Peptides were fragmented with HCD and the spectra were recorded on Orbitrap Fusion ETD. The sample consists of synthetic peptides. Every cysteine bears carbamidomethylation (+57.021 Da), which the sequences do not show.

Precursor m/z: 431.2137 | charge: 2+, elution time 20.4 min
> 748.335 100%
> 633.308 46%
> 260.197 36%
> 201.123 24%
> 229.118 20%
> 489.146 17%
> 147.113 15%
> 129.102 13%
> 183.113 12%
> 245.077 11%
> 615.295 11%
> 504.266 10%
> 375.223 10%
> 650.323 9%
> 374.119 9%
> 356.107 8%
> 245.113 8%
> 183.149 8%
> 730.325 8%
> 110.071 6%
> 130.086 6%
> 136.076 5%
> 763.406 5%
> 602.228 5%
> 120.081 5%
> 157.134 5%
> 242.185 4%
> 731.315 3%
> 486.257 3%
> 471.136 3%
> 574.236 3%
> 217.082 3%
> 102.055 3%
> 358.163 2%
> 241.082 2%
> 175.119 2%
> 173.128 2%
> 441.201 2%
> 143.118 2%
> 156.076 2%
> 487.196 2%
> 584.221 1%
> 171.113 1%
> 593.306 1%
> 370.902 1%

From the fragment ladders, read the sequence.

The precursor sits at m/z 431.2137 with charge 2+, so the neutral mass is 860.413 Da.

Reading from the C-terminal end, the y series starts at water plus a proton (19.018):
y1 147.113: +128.095 = K
y2 260.197: +113.084 = L/I
y3 375.223: +115.026 = D
y4 504.266: +129.043 = E
y5 633.308: +129.042 = E
y6 748.335: +115.027 = D
Delta mass, final y ion to intact peptide (MH+): 113.09 = L/I

Reading from the N-terminal end, the b series starts at a proton (1.007):
b2 229.118: +228.111 = a gap consistent with D + L/I, or E + V, or M + P
b3 358.163: +129.045 = E
b5 602.228: +244.065 = a gap consistent with D + E
Taking water and the last b ion from MH+ leaves 241.18 = a gap consistent with K + L/I

The sequence assigned to this spectrum is LDEEDLK, and its computed mass is 860.413 Da. Telling L from I takes more than these masses.

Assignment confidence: 99%
Peaks accounted for: 147.113: y1+ | 260.197: y2+ | 375.223: y3+ | 504.266: y4+ | 633.308: y5+ | 748.335: y6+ | 229.118: b2+ | 358.163: b3+ | 602.228: b5+ | 129.102: y1-H2O+ | 130.086: y1-NH3+ | 242.185: y2-H2O+ | 486.257: y4-H2O+ | 615.295: y5-H2O+ | 730.325: y6-H2O+ | 731.315: y6-NH3+ | 584.221: b5-H2O+ | 201.123: a2+ | 574.236: a5+ | 217.082: internal-DE-CO | 245.077: internal-DE | 356.107: internal-DEE-H2O | 374.119: internal-DEE | 487.196: internal-EEDL | 489.146: internal-DEED | 102.055: E immonium